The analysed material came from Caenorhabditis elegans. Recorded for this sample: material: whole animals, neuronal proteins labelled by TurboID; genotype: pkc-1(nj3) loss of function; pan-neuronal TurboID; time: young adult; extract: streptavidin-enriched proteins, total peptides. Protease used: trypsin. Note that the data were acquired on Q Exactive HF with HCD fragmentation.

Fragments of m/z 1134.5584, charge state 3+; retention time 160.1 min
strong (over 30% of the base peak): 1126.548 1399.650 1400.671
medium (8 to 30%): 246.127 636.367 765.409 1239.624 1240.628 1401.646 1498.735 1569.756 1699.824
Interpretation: ATLDKNSALETFANNLEAVC[+57.0215]IETMEAGFLTK - possible
Neutral mass: 3400.653 Da
Fragment annotation:
| m/z | ion |
|---|---|
| 636.367 | y_6 |
| 765.409 | y_7 |
| 1126.548 | y_10 |
| 1239.624 | y_11 |
| 1240.628 | y_11 isotope |
| 1399.650 | y_12 |
| 1569.756 | y_14 |